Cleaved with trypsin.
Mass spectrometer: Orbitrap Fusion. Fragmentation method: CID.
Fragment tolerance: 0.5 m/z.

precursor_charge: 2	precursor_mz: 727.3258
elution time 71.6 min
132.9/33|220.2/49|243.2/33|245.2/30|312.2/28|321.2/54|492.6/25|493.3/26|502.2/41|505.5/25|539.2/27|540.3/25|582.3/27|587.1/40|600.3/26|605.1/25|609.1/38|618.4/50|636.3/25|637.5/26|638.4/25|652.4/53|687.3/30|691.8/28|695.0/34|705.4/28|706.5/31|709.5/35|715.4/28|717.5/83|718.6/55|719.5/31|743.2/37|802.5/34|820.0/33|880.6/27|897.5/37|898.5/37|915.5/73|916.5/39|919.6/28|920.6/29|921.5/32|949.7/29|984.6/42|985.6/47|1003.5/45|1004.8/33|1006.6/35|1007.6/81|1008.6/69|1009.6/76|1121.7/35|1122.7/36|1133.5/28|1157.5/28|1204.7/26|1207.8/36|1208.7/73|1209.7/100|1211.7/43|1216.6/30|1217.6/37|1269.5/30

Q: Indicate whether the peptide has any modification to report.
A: No.

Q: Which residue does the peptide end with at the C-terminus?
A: It is asparagine (N).

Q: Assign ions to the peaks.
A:
y2+ +SN: 220.2
y3+ +T: 321.2
y5+ +SM: 539.2
y6+ +L: 652.4
y12+: 1269.5
b7+: 715.4
b8+ +S: 802.5
b9+ +L: 915.5
b11+ +SM: 1133.5
b9-H2O+: 897.5
b12-H2O+: 1216.6
b9+ iso1: 916.5

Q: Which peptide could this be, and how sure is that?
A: SPISSDQSLSMTSN - 99%